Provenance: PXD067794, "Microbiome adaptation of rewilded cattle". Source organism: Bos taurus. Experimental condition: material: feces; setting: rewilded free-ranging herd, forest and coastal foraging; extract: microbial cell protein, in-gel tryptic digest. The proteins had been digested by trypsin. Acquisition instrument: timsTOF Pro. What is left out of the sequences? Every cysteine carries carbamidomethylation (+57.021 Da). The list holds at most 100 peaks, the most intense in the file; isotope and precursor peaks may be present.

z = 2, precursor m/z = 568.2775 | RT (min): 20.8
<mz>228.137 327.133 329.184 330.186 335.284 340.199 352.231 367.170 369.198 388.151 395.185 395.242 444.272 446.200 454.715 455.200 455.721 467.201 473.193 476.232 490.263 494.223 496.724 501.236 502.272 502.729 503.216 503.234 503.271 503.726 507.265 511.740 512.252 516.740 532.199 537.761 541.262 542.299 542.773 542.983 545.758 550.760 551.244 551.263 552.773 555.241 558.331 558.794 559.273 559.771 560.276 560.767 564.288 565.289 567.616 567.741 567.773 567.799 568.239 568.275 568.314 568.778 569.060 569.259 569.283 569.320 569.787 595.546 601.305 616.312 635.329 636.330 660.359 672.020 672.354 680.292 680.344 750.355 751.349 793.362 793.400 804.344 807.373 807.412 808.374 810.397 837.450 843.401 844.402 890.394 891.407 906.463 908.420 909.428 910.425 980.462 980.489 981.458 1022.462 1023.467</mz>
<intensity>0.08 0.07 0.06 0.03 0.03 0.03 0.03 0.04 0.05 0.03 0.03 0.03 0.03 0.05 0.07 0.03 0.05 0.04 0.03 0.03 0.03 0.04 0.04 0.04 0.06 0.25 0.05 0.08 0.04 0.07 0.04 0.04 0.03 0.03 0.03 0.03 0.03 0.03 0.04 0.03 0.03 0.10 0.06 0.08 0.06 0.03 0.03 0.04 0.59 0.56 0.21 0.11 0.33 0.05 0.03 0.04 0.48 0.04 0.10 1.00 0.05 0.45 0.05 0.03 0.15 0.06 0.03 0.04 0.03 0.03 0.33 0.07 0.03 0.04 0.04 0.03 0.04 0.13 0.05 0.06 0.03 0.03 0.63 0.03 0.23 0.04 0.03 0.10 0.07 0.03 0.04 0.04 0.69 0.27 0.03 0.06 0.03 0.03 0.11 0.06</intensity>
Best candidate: LNTGDAGNFAR
Estimated confidence: 0.99
Matched intensity: 68% | Bonds covered: 8 of 10 | Peptide ends: one end was not made by the enzyme
Fragment assignments:
  507.265 y4
  564.288 y5 +G
  635.329 y6 +A
  750.355 y7 +D
  807.373 y8 +G
  908.420 y9 +T
  454.715 y9++
  1022.462 y10 +N
  511.740 y10++
  228.137 b2 +LN
  329.184 b3 +T
  501.236 b5 +GD
  890.394 b9
  367.170 y7-NH3++
  395.185 y8-H2O++
  891.407 y9-NH3
  446.200 y9-NH3++
  502.729 y10-H2O++
  503.216 y10-NH3++
  555.241 b6-NH3
  559.273 precursor-H2O++
  568.275 precursor++
  330.186 b3 13C
  503.234 y10-H2O++ 13C
  559.771 precursor-H2O++ 13C
  560.276 precursor-H2O++ 13C2
  565.289 y5 13C
  568.778 precursor++ 13C
  569.283 precursor++ 13C2
  569.787 precursor++ 13C3
  636.330 y6 13C
  808.374 y8 13C
  909.428 y9 13C
  910.425 y9 13C2
  1023.467 y10 13C